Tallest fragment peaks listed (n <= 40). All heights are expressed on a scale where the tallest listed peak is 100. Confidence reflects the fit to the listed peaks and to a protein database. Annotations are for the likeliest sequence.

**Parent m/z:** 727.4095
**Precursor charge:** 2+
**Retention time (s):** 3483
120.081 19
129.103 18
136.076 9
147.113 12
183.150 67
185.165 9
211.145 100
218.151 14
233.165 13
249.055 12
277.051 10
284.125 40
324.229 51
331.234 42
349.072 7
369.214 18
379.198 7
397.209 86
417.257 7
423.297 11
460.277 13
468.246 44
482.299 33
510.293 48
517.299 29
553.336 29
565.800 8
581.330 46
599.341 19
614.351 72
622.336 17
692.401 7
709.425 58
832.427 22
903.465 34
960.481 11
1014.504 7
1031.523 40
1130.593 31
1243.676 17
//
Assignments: 183.150 [a2] | 211.145 [b2] | 324.229 [b3] | 417.257 [y3] | 423.297 [b4] | 565.800 [y10^2+] | 622.336 [y11^2+] | 692.401 [b7-NH3] | 709.425 [b7] | 832.427 [y7] | 903.465 [y8] | 1014.504 [y9-NH3] | 1031.523 [y9] | 1130.593 [y10] | 1243.676 [y11]
Peptide call: PIIVQASQAEKNR
Confidence in the match: 99%
Error: -0.3 ppm
Share of listed intensity explained: 42%
Cleavages seen: 7 of 12
Taxon: Mus musculus
Precursor neutral mass: 1452.804 Da
Residues the ladder does not order: P1-I2, Q8-E10, K11-R13

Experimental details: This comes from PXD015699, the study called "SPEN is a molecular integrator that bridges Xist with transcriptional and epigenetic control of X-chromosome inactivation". The sample comes from Mus musculus. Recorded for this sample: material: nuclear extract; extract: GFP-trap immunoprecipitate. Digestion enzyme: trypsin. Note that the data were acquired on Q Exactive HF-X with HCD fragmentation.